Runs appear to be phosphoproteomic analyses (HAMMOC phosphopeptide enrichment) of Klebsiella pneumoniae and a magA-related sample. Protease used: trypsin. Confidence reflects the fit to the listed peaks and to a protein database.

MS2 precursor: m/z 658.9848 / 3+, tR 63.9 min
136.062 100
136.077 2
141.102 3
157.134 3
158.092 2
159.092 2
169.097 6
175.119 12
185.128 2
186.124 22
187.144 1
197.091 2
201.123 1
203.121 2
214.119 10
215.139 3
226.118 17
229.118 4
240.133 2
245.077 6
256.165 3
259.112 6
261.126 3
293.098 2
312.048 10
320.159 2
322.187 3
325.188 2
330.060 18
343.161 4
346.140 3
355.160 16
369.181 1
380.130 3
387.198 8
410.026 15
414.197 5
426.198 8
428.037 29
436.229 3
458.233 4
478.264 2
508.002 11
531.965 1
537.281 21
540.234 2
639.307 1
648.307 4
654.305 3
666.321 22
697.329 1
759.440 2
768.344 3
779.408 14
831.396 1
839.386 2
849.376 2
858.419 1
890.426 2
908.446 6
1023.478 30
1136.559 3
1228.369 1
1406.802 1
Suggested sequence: NVEAPQEAIDELETNFR (99%)
Modifications: none; Calculated mass: 1973.9330 Da; Precursor mass error: -0.2 ppm; Precursor neutral mass: 1973.933 Da
Assigned peaks: 1023.48 -> y8 | 186.12 -> a2 | 666.32 -> y5 | 537.28 -> y4 | 355.16 -> internal-PQE | 779.41 -> y6 | 175.12 -> y1 | 214.12 -> b2 | 426.20 -> internal-EAPQ | 908.45 -> y7 | 414.20 -> b4 | 343.16 -> b3 | 648.31 -> y5-H2O | 1136.56 -> y9 | 654.31 -> internal-PQEAID | 436.23 -> y3 | 768.34 -> b7 | 322.19 -> y2 | 839.39 -> b8 | 158.09 -> y1-NH3 | 890.43 -> y7-H2O | 197.09 -> b2-NH3 | 639.31 -> b6